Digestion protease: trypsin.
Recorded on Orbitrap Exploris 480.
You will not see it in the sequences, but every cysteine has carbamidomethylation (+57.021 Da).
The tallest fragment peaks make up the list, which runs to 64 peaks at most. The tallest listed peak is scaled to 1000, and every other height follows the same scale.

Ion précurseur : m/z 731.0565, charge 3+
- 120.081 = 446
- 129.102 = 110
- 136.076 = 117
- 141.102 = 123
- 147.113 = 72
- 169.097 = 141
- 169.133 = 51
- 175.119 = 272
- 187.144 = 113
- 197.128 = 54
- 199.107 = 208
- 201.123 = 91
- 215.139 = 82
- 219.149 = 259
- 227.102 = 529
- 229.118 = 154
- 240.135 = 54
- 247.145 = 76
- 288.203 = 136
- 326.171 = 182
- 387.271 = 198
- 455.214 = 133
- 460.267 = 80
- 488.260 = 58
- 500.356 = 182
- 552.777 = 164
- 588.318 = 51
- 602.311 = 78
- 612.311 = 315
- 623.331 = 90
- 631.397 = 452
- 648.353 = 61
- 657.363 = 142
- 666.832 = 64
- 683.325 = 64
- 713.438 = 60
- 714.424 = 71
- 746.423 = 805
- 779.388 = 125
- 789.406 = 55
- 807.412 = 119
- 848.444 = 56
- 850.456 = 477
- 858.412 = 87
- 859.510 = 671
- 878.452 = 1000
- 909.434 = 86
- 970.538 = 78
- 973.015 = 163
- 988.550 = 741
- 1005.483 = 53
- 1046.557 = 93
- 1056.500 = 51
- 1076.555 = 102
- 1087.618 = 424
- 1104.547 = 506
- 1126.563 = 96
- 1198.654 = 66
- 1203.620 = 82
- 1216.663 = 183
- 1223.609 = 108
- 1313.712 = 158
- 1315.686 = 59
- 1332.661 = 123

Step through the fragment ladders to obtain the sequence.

With a charge of 3+, the precursor at m/z 731.0565 amounts to 2190.148 Da as a neutral molecule.

We read the y series from the C-terminus, starting from water plus a proton (19.018):
y1 175.119: +156.101 = R
y2 288.203: +113.084 = L/I
y3 387.271: +99.068 = V
y4 500.356: +113.085 = L/I
y5 631.397: +131.041 = M
y6 746.423: +115.026 = D
y7 859.510: +113.087 = L/I
y8 988.550: +129.040 = E
y9 1087.618: +99.068 = V
y10 1216.663: +129.045 = E
y11 1313.712: +97.049 = P
MH+ exceeds the last y ion by 877.44, corresponding to an open gap

The b series is read from the N-terminus and starts from a proton (1.007):
b2 247.145: +246.138 = perhaps F + V (order unknown)
b4 460.267: +213.122 = perhaps G + R, or N + V (order unknown)
b5 623.331: +163.064 = Y
b7 807.412: +184.081 = perhaps P + S (order unknown)
b8 878.452: +71.040 = A
b10 1104.547: +226.095 = perhaps E + P (order unknown)
b11 1203.620: +99.073 = V
b12 1332.661: +129.041 = E

What the steps support is (246.138 Da)(213.122 Da)Y(184.081 Da)APEVELDMLVLR; they leave the rest open. Mass does not tell L from I, so L stands for either.

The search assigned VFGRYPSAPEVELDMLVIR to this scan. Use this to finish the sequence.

VF weighs 246.137, for the gap of 246.138.
GR weighs 213.123, for the gap of 213.122.
PS weighs 184.085, for the gap of 184.081.
Whole peptide: calculated 2190.151 Da, measured 2190.148.

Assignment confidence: 0.99
Annotation:
ion	m/z
b8	878.452
y6	746.423
y8	988.550
y7	859.510
int(PE)	227.102
b10	1104.547
a8	850.456
y5	631.397
imm. F	120.081
y9	1087.618
y1	175.119
a2	219.149
int(PE-CO)	199.107
y3	387.271
y10	1216.663
y4	500.356
int(PEV)	326.171
b10++	552.777
y17++	973.015
y11	1313.712
int(EV)	229.118
y11++	657.363
int(AP)	169.097
y2	288.203
int(PEVE)	455.214
b12	1332.661
int(AP-CO)	141.102
b7	807.412
imm. Y	136.076
a10	1076.555
y18++	1046.557
int(EV-CO)	201.123
b5	623.331
b11	1203.620
b4	460.267
b11++	602.311
y8-H2O	970.538
b2	247.145
y10-H2O	1198.654
int(PEVELD)	683.325
b12++	666.832
y11-H2O++	648.353
b9++	488.260
b7-H2O	789.406